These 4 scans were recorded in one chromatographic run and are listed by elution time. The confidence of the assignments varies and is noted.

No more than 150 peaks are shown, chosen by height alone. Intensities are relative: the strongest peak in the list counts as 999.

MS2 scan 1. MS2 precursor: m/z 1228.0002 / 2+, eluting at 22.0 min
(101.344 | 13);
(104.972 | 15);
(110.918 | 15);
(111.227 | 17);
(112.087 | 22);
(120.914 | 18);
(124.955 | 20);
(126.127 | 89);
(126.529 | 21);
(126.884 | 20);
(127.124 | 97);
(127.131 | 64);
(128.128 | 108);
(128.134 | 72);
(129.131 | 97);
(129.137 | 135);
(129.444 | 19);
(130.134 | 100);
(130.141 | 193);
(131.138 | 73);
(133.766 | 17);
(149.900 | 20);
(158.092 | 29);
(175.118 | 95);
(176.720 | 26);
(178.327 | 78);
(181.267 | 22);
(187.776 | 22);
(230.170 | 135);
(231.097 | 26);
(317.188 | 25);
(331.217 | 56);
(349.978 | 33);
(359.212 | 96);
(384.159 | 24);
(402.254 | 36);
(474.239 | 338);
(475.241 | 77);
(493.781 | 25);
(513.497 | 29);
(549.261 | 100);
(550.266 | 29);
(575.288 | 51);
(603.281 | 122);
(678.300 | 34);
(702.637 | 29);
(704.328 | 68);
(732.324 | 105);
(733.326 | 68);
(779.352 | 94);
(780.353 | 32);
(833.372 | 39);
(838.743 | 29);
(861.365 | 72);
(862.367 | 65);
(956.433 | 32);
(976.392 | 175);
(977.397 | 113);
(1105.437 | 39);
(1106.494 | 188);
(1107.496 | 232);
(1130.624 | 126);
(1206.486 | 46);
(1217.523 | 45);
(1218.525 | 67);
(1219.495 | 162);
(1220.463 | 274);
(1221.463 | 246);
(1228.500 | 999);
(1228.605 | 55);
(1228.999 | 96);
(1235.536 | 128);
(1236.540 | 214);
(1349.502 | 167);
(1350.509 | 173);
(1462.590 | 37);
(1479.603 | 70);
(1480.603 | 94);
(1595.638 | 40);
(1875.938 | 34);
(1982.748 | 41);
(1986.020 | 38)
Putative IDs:
1. [+229.1629]-EDEEEDEDEPTETETSGER, very high
Order not fixed by the main ion series: P10-E12, T15-E18
Ions assigned: 175.118: y1, 549.261: y5, 678.300: y6, 779.352: y7, 1106.494: y10, 1235.536: y11, 1479.603: y13, 359.212: b1, 474.239: b2, 603.281: b3, 732.324: b4, 861.365: b5, 976.392: b6, 1105.437: b7, 1220.463: b8, 1349.502: b9, 158.092: y1-NH3, 1217.523: y11-H2O, 1462.590: y13-NH3, 331.217: a1, 575.288: a3, 704.328: a4, 833.372: a5, 1219.495: precursor-NH3²⁺, 231.097: int. TE, 112.087: imm R-NH3, 230.170: tag ion, 126.127: reporter ion, 127.124: reporter ion, 127.131: reporter ion, 128.128: reporter ion, 128.134: reporter ion, 129.131: reporter ion, 129.137: reporter ion, 130.134: reporter ion, 130.141: reporter ion, 131.138: reporter ion, 475.241: b2+i, 550.266: y5+i, 733.326: b4+i, 780.353: y7+i, 862.367: b5+i, 977.397: b6+i, 1107.496: y10+i, 1218.525: y11-H2O+i, 1221.463: b8+i, 1350.509: b9+i, 1480.603: y13+i

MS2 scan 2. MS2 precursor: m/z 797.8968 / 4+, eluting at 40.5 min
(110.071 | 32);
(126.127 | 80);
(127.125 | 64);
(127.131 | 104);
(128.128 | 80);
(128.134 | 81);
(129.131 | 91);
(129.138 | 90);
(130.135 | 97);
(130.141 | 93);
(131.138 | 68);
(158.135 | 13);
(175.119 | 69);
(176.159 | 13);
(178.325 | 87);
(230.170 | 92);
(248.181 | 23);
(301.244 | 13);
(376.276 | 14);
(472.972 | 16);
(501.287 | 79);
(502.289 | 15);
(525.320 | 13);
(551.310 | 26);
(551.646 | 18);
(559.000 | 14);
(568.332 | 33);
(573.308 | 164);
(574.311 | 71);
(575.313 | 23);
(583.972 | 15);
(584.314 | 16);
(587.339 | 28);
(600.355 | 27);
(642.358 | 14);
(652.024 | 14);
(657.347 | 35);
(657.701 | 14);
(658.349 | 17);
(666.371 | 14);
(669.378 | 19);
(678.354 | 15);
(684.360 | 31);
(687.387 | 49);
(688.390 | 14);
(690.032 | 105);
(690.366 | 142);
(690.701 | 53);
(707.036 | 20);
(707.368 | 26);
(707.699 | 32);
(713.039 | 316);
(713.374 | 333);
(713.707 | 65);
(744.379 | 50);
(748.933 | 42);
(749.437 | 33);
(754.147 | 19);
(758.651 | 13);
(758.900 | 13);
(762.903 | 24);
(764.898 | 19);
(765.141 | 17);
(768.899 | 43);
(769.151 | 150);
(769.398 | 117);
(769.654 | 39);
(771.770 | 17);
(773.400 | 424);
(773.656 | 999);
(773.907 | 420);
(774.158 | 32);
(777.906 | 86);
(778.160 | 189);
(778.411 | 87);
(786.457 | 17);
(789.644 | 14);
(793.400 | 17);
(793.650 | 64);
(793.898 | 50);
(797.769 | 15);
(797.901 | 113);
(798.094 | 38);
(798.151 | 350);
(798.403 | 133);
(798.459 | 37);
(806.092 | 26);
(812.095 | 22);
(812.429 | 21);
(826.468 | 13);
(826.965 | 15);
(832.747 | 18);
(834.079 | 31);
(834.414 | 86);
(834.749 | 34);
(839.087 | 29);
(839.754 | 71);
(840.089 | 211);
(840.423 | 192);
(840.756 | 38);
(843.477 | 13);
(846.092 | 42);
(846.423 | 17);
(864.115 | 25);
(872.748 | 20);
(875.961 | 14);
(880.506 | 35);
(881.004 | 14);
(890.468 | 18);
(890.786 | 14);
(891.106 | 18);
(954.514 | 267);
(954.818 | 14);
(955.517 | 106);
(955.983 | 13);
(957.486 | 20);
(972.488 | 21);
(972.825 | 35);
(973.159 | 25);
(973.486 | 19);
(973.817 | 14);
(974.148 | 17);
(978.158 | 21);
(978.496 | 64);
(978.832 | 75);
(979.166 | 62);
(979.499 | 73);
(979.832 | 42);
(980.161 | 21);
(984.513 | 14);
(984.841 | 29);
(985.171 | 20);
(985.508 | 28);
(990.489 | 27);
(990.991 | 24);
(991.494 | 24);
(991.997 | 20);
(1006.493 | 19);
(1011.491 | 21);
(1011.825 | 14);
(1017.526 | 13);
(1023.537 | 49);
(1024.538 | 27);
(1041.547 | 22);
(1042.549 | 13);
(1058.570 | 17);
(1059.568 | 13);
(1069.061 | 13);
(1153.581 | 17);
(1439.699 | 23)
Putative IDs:
1. [+229.1629]-GVDVSVGSQHEDRK[+229.1629]DS[+79.9663]PISPHFTR, high
Order not fixed by the main ion series: G1-D3, S8-Q9, H10-D12, R13-D15, P17-I18, P20-T23
Ions assigned: 175.119: y1, 657.347: y5, 744.379: y6, 954.514: y8, 583.972: y12³⁺, 501.287: b3, 600.355: b4, 687.387: b5, 786.457: b6, 843.477: b7, 1058.570: b9, 1439.699: b12, 690.032: b15³⁺, 1023.537: y9-H3PO4, 826.468: y12-H3PO4²⁺, 669.378: b5-H2O, 1041.547: b9-NH3, 1069.061: b16-H3PO4²⁺, 793.400: precursor-H2O⁴⁺, 793.650: precursor-NH3⁴⁺, 797.901: precursor⁴⁺, 110.071: imm H, 230.170: tag ion, 126.127: reporter ion, 127.125: reporter ion, 127.131: reporter ion, 128.128: reporter ion, 128.134: reporter ion, 129.131: reporter ion, 129.138: reporter ion, 130.135: reporter ion, 130.141: reporter ion, 131.138: reporter ion, 502.289: b3+i, 658.349: y5+i, 688.390: b5+i, 690.366: b15³⁺+i, 690.701: b15³⁺+2i, 793.898: precursor-NH3⁴⁺+i, 798.151: precursor⁴⁺+i, 798.403: precursor⁴⁺+2i, 826.965: y12-H3PO4²⁺+i, 955.517: y8+i, 1024.538: y9-H3PO4+i, 1042.549: b9-NH3+i, 1059.568: b9+i

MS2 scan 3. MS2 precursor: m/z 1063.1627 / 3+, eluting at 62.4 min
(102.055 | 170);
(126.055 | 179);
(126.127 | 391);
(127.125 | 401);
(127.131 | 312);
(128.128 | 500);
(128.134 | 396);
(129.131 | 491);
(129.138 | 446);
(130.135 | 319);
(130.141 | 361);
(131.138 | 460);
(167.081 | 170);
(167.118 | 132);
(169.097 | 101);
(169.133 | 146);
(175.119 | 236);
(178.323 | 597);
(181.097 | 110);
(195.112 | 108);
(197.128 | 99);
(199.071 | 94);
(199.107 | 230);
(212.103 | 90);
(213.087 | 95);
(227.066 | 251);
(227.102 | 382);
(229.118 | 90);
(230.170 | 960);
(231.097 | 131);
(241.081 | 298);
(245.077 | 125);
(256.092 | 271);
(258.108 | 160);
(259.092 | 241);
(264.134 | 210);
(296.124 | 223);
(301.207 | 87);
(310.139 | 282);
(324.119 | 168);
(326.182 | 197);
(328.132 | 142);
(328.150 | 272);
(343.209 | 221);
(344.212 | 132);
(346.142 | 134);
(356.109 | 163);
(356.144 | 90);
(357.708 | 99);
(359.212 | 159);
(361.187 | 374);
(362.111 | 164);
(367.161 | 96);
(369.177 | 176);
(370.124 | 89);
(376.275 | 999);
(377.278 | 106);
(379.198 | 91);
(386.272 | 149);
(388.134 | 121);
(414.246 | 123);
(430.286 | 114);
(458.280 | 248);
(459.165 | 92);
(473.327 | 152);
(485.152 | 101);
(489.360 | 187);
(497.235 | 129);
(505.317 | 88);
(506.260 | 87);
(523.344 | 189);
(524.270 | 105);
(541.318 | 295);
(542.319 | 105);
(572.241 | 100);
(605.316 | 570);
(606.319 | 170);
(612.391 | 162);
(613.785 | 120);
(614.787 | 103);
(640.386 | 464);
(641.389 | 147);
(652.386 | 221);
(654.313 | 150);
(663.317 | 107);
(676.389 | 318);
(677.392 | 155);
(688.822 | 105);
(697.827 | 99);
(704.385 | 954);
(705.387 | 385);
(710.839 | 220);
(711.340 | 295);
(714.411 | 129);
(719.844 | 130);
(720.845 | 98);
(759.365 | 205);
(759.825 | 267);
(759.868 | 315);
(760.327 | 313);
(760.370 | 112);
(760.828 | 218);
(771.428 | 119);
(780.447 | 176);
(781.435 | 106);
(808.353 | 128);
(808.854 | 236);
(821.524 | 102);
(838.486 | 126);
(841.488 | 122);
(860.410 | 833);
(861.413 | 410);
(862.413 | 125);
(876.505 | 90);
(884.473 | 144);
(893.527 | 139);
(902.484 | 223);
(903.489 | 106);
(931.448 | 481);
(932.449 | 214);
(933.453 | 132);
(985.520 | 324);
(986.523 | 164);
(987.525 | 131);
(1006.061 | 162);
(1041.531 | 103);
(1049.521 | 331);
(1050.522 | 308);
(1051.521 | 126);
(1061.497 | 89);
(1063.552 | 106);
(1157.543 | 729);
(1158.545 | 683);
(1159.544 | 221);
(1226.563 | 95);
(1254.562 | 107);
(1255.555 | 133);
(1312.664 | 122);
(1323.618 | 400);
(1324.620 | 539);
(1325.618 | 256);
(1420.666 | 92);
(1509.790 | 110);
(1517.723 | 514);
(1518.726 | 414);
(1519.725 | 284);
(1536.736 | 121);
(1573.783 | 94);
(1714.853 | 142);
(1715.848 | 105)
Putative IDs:
1. [+229.1629]-EVM[+15.9949]VPTM[+15.9949]PETPVPPPS[+79.9663]PEAPSC[+45.9877]LAPAR, very high
Order not fixed by the main ion series: P5-T6, P8-V12, P14-S16, P17-E18, P20-L23, P25-A26
Ions assigned: 175.119: y1, 343.209: y3, 414.246: y4, 860.410: y8, 931.448: y9, 1157.543: y11, 759.825: y14²⁺, 808.353: y15²⁺, 359.212: b1, 458.280: b2, 605.316: b3, 704.385: b4, 902.484: b6, 1049.521: b7, 326.182: y3-NH3, 1226.563: y12-H3PO4, 613.785: y12-H3PO4²⁺, 1323.618: y13-H3PO4, 1420.666: y14-H3PO4, 710.839: y14-H3PO4²⁺, 1517.723: y15-H3PO4, 759.365: y15-H3PO4²⁺, 541.318: b3-CH4SO, 640.386: b4-CH4SO, 838.486: b6-CH4SO, 884.473: b6-H2O, 985.520: b7-CH4SO, 1312.664: b10-CH4SO, 430.286: a2, 676.389: a4, 310.139: int. PET-H2O, 328.132: int. PTM[+15.9949]-H2O, 328.150: int. PET, 346.142: int. PTM[+15.9949], 362.111: int. PPS[+79.9663], 459.165: int. PPPS[+79.9663], 524.270: int. PETPV, 572.241: int. PTM[+15.9949]PE, 102.055: imm E, 230.170: tag ion, 126.127: reporter ion, 127.125: reporter ion, 127.131: reporter ion, 128.128: reporter ion, 128.134: reporter ion, 129.131: reporter ion, 129.138: reporter ion, 130.135: reporter ion, 130.141: reporter ion, 131.138: reporter ion, 542.319: b3-CH4SO+i, 606.319: b3+i, 641.389: b4-CH4SO+i, 677.392: a4+i, 705.387: b4+i, 711.340: y14-H3PO4²⁺+i, 759.868: y15-H3PO4²⁺+i, 760.327: y14²⁺+i, 760.370: y15-H3PO4²⁺+2i, 760.828: y14²⁺+2i, 808.854: y15²⁺+i, 861.413: y8+i, 862.413: y8+2i, 903.489: b6+i, 932.449: y9+i, 933.453: y9+2i, 986.523: b7-CH4SO+i, 987.525: b7-CH4SO+2i, 1050.522: b7+i, 1051.521: b7+2i, 1158.545: y11+i, 1159.544: y11+2i, 1324.620: y13-H3PO4+i, 1325.618: y13-H3PO4+2i, 1518.726: y15-H3PO4+i, 1519.725: y15-H3PO4+2i

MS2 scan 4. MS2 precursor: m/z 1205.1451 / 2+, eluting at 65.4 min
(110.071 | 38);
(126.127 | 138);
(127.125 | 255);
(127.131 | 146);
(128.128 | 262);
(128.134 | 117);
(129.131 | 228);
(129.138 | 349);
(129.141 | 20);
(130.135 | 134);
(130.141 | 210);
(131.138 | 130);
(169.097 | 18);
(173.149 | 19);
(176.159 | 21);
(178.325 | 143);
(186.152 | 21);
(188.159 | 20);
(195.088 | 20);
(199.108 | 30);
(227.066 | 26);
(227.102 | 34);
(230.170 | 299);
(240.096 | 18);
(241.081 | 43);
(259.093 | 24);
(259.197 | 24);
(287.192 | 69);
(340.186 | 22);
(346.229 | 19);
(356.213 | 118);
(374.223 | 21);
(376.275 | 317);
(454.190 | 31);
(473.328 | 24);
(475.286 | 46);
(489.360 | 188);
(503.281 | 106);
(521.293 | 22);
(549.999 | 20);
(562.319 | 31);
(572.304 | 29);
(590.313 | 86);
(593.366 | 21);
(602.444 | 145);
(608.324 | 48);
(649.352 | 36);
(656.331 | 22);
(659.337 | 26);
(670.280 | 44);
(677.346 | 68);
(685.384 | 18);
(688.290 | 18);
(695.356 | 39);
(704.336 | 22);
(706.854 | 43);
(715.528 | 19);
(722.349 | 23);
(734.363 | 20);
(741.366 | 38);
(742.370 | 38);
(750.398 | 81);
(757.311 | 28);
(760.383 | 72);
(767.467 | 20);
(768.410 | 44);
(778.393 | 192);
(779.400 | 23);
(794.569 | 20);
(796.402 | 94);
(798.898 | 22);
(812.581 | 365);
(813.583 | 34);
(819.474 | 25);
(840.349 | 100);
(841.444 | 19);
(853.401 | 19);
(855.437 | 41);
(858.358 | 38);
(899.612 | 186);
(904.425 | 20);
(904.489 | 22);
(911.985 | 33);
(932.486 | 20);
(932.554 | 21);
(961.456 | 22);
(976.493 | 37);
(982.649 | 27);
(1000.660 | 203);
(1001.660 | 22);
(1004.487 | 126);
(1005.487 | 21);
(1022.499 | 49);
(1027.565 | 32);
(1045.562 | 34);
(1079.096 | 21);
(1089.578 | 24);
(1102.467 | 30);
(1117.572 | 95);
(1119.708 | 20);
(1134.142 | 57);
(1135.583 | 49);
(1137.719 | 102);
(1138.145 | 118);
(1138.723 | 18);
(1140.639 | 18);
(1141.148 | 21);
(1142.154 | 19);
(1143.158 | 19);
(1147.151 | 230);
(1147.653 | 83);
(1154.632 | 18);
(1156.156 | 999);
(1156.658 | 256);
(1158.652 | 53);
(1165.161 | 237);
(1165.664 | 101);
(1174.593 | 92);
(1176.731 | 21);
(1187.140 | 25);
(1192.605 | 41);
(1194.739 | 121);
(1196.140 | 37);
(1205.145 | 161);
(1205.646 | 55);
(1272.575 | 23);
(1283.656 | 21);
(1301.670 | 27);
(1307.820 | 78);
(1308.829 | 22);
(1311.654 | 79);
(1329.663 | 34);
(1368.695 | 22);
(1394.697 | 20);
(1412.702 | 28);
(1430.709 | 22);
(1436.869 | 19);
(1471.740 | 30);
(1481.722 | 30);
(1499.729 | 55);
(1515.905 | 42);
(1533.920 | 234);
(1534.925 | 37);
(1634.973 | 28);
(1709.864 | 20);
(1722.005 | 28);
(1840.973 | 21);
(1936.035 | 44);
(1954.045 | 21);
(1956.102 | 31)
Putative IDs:
1. [+229.1629]-GS[+79.9663]FSSTPELGHTSPLLLK[+229.1629], moderate
2. [+229.1629]-GSFSST[+79.9663]PELGHTSPLLLK[+229.1629], very low
3. [+229.1629]-GSFSS[+79.9663]TPELGHTSPLLLK[+229.1629], very low
4. [+229.1629]-GSFS[+79.9663]STPELGHTSPLLLK[+229.1629], very low
Too few site-determining ions to place the modification firmly.
Ions assigned (top candidate): 376.275: y1, 489.360: y2, 602.444: y3, 715.528: y4, 812.581: y5, 899.612: y6, 1000.660: y7, 1137.719: y8, 1194.739: y9, 1307.820: y10, 1436.869: y11, 1533.920: y12, 767.467: y12²⁺, 1634.973: y13, 1722.005: y14, 1956.102: y16, 287.192: b1, 454.190: b2, 688.290: b4, 1102.467: b8, 1272.575: b10, 904.425: b15²⁺, 982.649: y7-H2O, 1119.708: y8-H2O, 1176.731: y9-H2O, 1515.905: y12-H2O, 356.213: b2-H3PO4, 503.281: b3-H3PO4, 590.313: b4-H3PO4, 670.280: b4-H2O, 677.346: b5-H3PO4, 757.311: b5-H2O, 778.393: b6-H3PO4, 858.358: b6-H2O, 1004.487: b8-H3PO4, 1117.572: b9-H3PO4, 1174.593: b10-H3PO4, 1311.654: b11-H3PO4, 656.331: b11-H3PO4²⁺, 1412.702: b12-H3PO4, 706.854: b12-H3PO4²⁺, 1499.729: b13-H3PO4, 798.898: b14-H3PO4²⁺, 1709.864: b15-H3PO4, 855.437: b15-H3PO4²⁺, 911.985: b16-H3PO4²⁺, 1936.035: b17-H3PO4, 259.197: a1, 1156.156: precursor-H3PO4²⁺, 1196.140: precursor-H2O²⁺, 1205.145: precursor²⁺, 195.088: int. GH, 199.108: int. TP, 227.102: int. PE, 340.186: int. PEL, 110.071: imm H, 230.170: tag ion, 126.127: reporter ion, 127.125: reporter ion, 127.131: reporter ion, 128.128: reporter ion, 128.134: reporter ion, 129.131: reporter ion, 129.138: reporter ion, 129.141: reporter ion, 130.135: reporter ion, 130.141: reporter ion, 131.138: reporter ion, 779.400: b6-H3PO4+i, 813.583: y5+i, 1001.660: y7+i, 1005.487: b8-H3PO4+i, 1138.723: y8+i, 1156.658: precursor-H3PO4²⁺+i, 1205.646: precursor²⁺+i, 1308.829: y10+i, 1534.925: y12+i

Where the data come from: The sample was prepared from Mus musculus. Experimental condition: strain: C57BL/6J; material: quadriceps muscle; extract: TiO2 phosphopeptide enrichment (acetyl-lysine flow-through); sex: female; mixed groups: young, aged, aged + Corylin, pooled reference. The protease here was trypsin. Source instrument: Orbitrap Fusion Lumos.